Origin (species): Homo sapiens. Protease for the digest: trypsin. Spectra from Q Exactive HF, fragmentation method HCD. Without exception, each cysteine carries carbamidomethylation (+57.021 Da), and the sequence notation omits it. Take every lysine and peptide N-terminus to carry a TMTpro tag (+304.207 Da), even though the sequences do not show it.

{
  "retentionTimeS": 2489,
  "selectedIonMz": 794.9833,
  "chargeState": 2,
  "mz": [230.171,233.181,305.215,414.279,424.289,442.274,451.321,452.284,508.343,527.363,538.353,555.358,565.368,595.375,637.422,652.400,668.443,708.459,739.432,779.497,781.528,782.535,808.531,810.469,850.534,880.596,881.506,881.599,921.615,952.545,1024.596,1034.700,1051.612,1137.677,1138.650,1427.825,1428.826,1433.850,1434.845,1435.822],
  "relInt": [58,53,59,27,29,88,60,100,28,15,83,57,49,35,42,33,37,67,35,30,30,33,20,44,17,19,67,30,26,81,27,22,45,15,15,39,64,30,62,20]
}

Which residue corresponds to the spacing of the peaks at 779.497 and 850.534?
Gap of 71.037 observed, consistent with residue mass 71.037 for alanine (A).

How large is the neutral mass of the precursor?
A neutral mass of 1587.952 Da follows from (m/z − 1.00728) × 2.

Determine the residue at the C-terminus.
Lysine, symbol K.

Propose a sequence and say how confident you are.
FLSSAAAVSK
Confidence: 99%

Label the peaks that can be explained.
451.321 -> y1, 538.353 -> y2, 637.422 -> y3, 708.459 -> y4, 779.497 -> y5, 850.534 -> y6, 1024.596 -> y8, 1137.677 -> y9, 452.284 -> b1, 565.368 -> b2, 652.400 -> b3, 739.432 -> b4, 810.469 -> b5, 881.506 -> b6, 952.545 -> b7, 1051.612 -> b8, 1138.650 -> b9, 424.289 -> a1, 305.215 -> tag ion

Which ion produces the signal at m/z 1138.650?
Assignment for m/z 1138.650: b9, i.e. the first 9 residues (FLSSAAAVS), charge 1+.

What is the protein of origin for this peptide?
Multifunctional protein CAD (CAD, P27708), residues 1110 to 1119.

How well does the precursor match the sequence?
The m/z calculates to 794.9813, so the error is +2.5 ppm.

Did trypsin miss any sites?
Missed cleavages: none.